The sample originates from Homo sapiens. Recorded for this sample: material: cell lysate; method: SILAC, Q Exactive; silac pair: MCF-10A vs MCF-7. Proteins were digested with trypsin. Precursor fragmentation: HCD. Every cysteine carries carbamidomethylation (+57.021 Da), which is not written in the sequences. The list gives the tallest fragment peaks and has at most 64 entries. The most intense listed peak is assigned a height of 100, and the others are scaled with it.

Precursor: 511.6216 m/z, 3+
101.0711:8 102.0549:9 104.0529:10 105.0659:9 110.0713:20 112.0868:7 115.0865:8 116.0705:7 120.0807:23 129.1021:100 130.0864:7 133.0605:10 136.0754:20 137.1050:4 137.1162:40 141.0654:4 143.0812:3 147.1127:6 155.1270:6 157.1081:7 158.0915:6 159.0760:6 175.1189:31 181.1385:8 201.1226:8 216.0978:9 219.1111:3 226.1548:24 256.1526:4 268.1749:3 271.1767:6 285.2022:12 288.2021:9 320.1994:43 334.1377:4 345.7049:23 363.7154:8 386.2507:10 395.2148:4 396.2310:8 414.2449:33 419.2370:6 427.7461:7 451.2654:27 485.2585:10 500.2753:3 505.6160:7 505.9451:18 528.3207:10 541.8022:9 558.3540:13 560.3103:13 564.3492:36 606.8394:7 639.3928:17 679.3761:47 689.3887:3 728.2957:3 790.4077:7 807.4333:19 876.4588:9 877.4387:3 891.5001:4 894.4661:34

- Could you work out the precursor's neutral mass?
  (m/z − 1.00728) × 3 = 1531.843 Da.

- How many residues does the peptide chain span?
  Peptide length = 12 residues.

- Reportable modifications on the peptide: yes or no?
  No reportable modification.

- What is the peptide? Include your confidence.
  RKEPKSQDIYLR 99%

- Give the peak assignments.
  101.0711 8 imm. Q
102.0549 9 imm. E
104.0529 10 ?
105.0659 9 ?
110.0713 20 ?
112.0868 7 imm. R-NH3
115.0865 8 ?
116.0705 7 ?
120.0807 23 ?
129.1021 100 ?
130.0864 7 ?
133.0605 10 ?
136.0754 20 imm. Y
137.1050 4 ?
137.1162 40 ?
141.0654 4 ?
143.0812 3 ?
147.1127 6 ?
155.1270 6 ?
157.1081 7 y1-H2O
158.0915 6 y1-NH3
159.0760 6 ?
175.1189 31 y1
181.1385 8 ?
201.1226 8 ?
216.0978 9 int(SQ)
219.1111 3 ?
226.1548 24 int(PK)
256.1526 4 b4²⁺
268.1749 3 b2-NH3
271.1767 6 y2-NH3
285.2022 12 b2
288.2021 9 y2
320.1994 43 b5²⁺
334.1377 4 ?
345.7049 23 ?
363.7154 8 b6²⁺
386.2507 10 a3
395.2148 4 y6-H2O²⁺
396.2310 8 b3-H2O
414.2449 33 b3
419.2370 6 ?
427.7461 7 b7²⁺
451.2654 27 y3
485.2585 10 b8²⁺
500.2753 3 ?
505.6160 7 prec-H2O³⁺
505.9451 18 prec-NH3³⁺
528.3207 10 ?
541.8022 9 b9²⁺
558.3540 13 ?
560.3103 13 y9²⁺
564.3492 36 y4
606.8394 7 ?
639.3928 17 b5
679.3761 47 y5
689.3887 3 ?
728.2957 3 ?
790.4077 7 y6-NH3
807.4333 19 y6
876.4588 9 y7-H2O
877.4387 3 y7-NH3
891.5001 4 ?
894.4661 34 y7

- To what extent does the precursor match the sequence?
  The calculated m/z equals 511.6230; accordingly, the error equals -2.7 ppm.